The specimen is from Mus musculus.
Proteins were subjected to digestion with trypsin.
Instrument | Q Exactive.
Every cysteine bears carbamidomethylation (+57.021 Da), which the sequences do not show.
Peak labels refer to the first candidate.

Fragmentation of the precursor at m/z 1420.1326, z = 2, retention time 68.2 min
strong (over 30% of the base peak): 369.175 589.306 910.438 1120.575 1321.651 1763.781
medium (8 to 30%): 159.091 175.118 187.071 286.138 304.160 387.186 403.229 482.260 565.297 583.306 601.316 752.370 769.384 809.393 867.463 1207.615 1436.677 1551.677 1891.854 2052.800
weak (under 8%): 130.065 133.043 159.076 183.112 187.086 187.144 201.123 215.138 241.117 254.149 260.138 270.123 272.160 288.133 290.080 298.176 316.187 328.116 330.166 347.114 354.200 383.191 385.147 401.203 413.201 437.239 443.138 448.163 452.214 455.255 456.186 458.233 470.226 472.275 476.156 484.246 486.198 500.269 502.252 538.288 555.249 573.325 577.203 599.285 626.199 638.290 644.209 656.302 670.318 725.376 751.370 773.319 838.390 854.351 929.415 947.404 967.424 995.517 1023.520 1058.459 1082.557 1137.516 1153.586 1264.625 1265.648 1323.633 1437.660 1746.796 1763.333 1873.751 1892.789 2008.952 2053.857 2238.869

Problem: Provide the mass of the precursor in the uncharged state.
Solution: Take the m/z, subtract 1.00728, multiply what remains by 2, and you get 2838.251 Da.

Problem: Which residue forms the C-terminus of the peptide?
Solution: Residue: arginine (R).

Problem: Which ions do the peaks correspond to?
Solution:
- 175.118: y(1) +R
- 304.160: y(2) +E
- 403.229: y(3) +V
- 589.306: y(4) +W
- 752.370: y(5) +Y
- 809.393: y(6) +G
- 910.438: y(7) +T
- 1023.520: y(8) +I
- 1120.575: y(9) +P
- 1207.615: y(10) +S
- 1264.625: y(11) +G
- 1321.651: y(12) +G
- 1436.677: y(13) +D
- 1763.781: y(16) +PDD
- 187.071: b(2) +DA
- 286.138: b(3) +V
- 387.186: b(4) +T
- 500.269: b(5) +L
- 601.316: b(6) +T
- 369.175: b(4)-H2O
- 482.260: b(5)-H2O
- 583.306: b(6)-H2O
- 769.384: b(7)-H2O
- 929.415: b(8)-H2O
- 1058.459: b(9)-H2O
- 159.076: a(2)
- 472.275: a(5)
- 573.325: a(6)
- 183.112: internal VT-H2O
- 187.144: internal TL-CO
- 201.123: internal VT
- 215.138: internal TL
- 254.149: internal AVT-H2O
- 260.138: internal TW-CO
- 270.123: internal TW-H2O
- 272.160: internal AVT
- 288.133: internal TW
- 290.080: internal CE
- 298.176: internal SPI
- 316.187: internal TLT
- 328.116: internal PDD
- 347.114: internal WC
- 443.138: internal PDDD
- 448.163: internal TWC
- 476.156: internal WCE
- 577.203: internal TWCE
- 133.043: immonium C(cam)
- 159.091: immonium W

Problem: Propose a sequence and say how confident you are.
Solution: DAVTLTWCEPDDDGGSPITGYWVER
Conf.: secure, 99%

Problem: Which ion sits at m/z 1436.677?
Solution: At m/z 1436.677 the ion is y(13), which denotes the last 13 residues (DGGSPITGYWVER), charge 1+.

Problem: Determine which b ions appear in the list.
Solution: b2, b3, b4, b5 and b6.

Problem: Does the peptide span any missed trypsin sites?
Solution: No.

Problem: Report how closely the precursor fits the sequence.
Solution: m/z calculated: 1420.1294. Resulting error: +2.2 ppm.